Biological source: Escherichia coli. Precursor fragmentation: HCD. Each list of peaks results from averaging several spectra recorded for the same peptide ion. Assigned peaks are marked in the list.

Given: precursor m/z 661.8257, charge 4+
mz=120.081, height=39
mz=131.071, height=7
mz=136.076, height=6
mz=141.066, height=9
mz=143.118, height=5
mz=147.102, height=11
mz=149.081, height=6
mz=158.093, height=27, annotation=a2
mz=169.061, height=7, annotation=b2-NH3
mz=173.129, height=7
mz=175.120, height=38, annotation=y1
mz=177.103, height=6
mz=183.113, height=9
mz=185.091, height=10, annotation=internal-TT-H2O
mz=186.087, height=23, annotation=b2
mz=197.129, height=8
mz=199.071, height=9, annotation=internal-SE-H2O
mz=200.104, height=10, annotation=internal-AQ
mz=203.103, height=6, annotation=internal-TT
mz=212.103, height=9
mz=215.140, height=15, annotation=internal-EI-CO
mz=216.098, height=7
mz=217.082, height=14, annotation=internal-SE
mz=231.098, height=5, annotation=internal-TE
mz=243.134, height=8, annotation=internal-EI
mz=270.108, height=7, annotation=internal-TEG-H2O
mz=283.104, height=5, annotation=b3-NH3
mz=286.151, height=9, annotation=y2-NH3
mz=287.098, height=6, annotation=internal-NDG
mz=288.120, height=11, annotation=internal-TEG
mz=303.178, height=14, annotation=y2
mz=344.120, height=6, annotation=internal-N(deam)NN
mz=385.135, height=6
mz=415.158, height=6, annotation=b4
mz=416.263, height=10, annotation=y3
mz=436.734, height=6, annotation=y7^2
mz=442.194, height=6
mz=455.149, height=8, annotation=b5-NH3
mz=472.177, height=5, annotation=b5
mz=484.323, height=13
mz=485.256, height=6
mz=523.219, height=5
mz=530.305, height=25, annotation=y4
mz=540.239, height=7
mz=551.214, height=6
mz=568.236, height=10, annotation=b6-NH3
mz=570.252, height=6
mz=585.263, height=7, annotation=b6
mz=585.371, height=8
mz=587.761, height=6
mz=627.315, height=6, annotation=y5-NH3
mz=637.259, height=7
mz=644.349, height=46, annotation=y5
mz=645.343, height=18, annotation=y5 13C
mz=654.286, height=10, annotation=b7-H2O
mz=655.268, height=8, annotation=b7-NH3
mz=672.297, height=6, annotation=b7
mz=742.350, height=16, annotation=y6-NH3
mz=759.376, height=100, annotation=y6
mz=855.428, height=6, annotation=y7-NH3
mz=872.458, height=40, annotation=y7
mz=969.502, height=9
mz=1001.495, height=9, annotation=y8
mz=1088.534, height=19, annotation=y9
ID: NANDGISLAQTTEGALSEIN(deam)NNLQR (low); or NANDGISLAQTTEGALSEINN(deam)NLQR (very low)
Too few site-determining ions to place the modification firmly.